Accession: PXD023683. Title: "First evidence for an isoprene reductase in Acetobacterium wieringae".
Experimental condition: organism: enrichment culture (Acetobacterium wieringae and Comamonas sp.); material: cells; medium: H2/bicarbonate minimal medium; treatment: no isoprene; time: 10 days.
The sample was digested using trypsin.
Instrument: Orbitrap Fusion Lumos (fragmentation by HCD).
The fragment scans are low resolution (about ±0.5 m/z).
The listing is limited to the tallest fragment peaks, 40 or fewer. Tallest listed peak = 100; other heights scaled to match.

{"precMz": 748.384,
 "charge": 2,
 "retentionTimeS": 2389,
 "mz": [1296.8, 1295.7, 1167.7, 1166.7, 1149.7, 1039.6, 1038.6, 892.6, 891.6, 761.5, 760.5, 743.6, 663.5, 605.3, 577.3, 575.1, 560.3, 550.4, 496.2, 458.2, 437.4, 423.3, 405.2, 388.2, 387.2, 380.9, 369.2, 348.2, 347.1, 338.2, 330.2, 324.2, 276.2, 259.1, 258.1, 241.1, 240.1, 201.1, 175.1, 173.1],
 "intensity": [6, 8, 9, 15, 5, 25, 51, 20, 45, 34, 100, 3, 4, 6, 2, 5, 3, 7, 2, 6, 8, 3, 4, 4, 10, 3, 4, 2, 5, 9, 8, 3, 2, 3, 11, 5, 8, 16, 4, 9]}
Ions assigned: 175.1 -> y1; 338.2 -> y2; 437.4 -> y3; 550.4 -> y4; 663.5 -> y5; 760.5 -> y6; 380.9 -> y6++; 891.6 -> y7; 1038.6 -> y8; 1166.7 -> y9; 1295.7 -> y10; 201.1 -> b2; 330.2 -> b3; 458.2 -> b4; 605.3 -> b5; 743.6 -> y6-NH3; 1149.7 -> y9-NH3; 173.1 -> a2; 577.3 -> a5; 761.5 -> y6 isotope; 892.6 -> y7 isotope; 1039.6 -> y8 isotope; 1167.7 -> y9 isotope; 1296.8 -> y10 isotope
Match: AEEQFMPLLVYR
Posterior probability: 0.99
Also possible: none found
Modifications: none
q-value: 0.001
Observed mass: 1494.753 Da
Peptide ends: one end was not made by the enzyme
Order not fixed by the main ion series: A1-E2